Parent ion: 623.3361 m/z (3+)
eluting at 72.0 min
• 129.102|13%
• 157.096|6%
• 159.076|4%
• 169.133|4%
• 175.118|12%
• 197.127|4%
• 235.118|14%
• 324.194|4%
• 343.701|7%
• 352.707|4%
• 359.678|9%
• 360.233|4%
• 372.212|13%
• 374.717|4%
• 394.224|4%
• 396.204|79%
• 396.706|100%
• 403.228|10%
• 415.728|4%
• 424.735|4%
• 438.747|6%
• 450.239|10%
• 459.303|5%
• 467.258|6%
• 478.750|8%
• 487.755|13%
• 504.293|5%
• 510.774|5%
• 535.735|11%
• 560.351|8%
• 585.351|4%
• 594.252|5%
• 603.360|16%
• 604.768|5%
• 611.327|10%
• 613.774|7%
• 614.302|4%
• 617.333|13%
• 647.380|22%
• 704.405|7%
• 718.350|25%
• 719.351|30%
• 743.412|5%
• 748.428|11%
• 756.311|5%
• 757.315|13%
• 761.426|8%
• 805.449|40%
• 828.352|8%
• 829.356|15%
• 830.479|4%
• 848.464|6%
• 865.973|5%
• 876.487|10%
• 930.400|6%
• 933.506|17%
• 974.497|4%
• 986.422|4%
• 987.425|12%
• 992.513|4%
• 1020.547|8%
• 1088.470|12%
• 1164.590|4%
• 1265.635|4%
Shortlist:
  HPVVAVTGSSGAGTSTVK[Carbamidomethyl]R 90%
Calculated monoisotopic mass: 1866.9912 Da | Precursor mass error: -2.5 ppm | Explained intensity: 45% | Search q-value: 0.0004 | Residues the ladder does not order: V3-A5
Matched peaks:
* 805.449 = y7
* 647.380 = y5
* 933.506 = y9
* 603.360 = b6
* 235.118 = b2
* 487.755 = b11-H2O++
* 617.333 = precursor-H2O+++
* 372.212 = b8-H2O++
* 175.118 = y1
* 748.428 = y6
* 876.487 = y8
* 403.228 = y7++
* 560.351 = y4
* 761.426 = b8
* 1020.547 = y10
* 343.701 = b7-H2O++
* 704.405 = b7
* 467.258 = y9++
* 438.747 = y8++
* 848.464 = b9
* 510.774 = y10++
* 504.293 = b5
* 459.303 = y3
* 865.973 = y18++
* 743.412 = b8-H2O
* 159.076 = int(TG)
* 992.513 = b11
* 974.497 = b11-H2O
* 360.233 = y2
* 585.351 = b6-H2O
* 415.728 = b9-H2O++
* 374.717 = y6++
* 424.735 = b9++
* 324.194 = y5++
* 1164.590 = y12
* 352.707 = b7++
* 1265.635 = y13
* 169.133 = int(PV-CO)
* 394.224 = y7-H2O++
* 197.127 = int(PV)

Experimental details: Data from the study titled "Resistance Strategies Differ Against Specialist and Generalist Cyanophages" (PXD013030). Recorded for this sample: organism: Synechococcus; treatment: cyanophage infection. Cleaved with trypsin. Instrument: Q Exactive; fragmentation: HCD.